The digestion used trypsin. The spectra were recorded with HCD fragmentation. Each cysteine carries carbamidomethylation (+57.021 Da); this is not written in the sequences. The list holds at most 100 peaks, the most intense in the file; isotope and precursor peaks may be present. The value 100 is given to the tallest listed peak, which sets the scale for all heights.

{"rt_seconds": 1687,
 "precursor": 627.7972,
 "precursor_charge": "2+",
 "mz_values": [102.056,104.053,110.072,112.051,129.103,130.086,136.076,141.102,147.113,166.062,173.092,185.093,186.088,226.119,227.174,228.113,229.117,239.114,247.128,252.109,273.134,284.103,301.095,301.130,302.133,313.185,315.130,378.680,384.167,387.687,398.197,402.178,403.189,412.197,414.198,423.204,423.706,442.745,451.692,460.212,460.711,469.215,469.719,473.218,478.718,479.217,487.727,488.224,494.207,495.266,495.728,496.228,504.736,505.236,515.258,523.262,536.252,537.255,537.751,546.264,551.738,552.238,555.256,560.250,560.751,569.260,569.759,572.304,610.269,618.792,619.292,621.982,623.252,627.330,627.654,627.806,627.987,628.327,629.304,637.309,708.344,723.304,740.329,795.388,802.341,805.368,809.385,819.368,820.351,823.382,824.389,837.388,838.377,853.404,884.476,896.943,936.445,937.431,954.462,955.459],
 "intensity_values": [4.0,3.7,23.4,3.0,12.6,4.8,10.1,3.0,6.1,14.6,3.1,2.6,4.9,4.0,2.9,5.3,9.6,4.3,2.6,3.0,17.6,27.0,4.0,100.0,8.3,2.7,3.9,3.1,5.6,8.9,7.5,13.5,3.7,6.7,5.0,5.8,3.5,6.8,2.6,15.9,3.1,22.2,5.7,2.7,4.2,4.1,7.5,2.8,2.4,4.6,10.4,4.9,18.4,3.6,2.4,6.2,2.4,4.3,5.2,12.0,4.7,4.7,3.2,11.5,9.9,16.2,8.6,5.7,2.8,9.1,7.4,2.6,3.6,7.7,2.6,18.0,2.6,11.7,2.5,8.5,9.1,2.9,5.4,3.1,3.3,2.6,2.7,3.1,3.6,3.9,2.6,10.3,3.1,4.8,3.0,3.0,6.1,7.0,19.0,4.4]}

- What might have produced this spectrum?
  YHTINGHNAEV
Chance of being right: 0.99

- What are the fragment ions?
  E immonium: 102.056
H immonium: 110.072
Y immonium: 136.076
internal NA: 186.088
y2-H2O+: 229.117
internal HT: 239.114
y2+: 247.128
internal HN: 252.109
a2+: 273.134
b2+: 301.130
b2+ M+1: 302.133
internal NAE: 315.130
b3-H2O+: 384.167
b3+: 402.178
b7-H2O++: 403.189
b7++: 412.197
y4-H2O+: 414.198
b8-H2O++: 460.212
b8-H2O++ M+1: 460.711
b8++: 469.215
b8++ M+1: 469.719
b9-H2O++: 495.728
b9-H2O++ M+1: 496.228
b9++: 504.736
b9++ M+1: 505.236
b4+: 515.258
y10-H2O++: 537.255
y10-NH3++: 537.751
y10++: 546.264
b10-H2O++: 560.250
b10-H2O++ M+1: 560.751
y5+: 569.260
precursor-H2O++: 618.792
precursor-H2O++ M+1: 619.292
y7-NH3+: 723.304
y7+: 740.329
a7+: 795.388
b7-H2O+: 805.368
b7+: 823.382
b7+ M+1: 824.389
y8+: 853.404
y9-H2O+: 936.445
b8+: 937.431
y9+: 954.462
y9+ M+1: 955.459

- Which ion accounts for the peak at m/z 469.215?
  For m/z 469.215, the assignment is b8++: the first 8 residues (YHTINGHN), charge 2+.

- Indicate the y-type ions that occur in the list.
  y2, y5, y7, y8, y9 and y10.

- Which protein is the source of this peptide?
  Heterogeneous nuclear ribonucleoproteins A2/B1 (HNRNPA2B1, P22626), residues 174 to 184.

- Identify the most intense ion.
  It is b2+ at m/z 301.130: the first 2 residues (YH), charge 1+.